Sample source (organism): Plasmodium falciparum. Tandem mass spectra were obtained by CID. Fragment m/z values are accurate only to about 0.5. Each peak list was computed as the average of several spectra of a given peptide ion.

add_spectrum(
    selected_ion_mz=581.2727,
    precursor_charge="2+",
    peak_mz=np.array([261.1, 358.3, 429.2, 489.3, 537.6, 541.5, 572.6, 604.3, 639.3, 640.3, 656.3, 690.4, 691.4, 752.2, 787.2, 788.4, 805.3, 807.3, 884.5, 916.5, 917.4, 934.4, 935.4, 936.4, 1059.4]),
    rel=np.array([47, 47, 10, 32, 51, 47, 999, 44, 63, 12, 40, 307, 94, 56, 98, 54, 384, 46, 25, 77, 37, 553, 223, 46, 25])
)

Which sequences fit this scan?
LNEDSDINNK (confident, 99%)

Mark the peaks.
261.1 y2+
358.3 y3-NH3+
572.6 p-H2O++
656.3 b6-H2O+
690.4 y6+
691.4 y6+ isotope
787.2 b7+
805.3 y7+
884.5 b8-NH3+
916.5 y8-H2O+
934.4 y8+
935.4 y8+ isotope

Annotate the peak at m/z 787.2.
m/z 787.2 corresponds to b7+, i.e. the first 7 residues (LNEDSDI), charge 1+.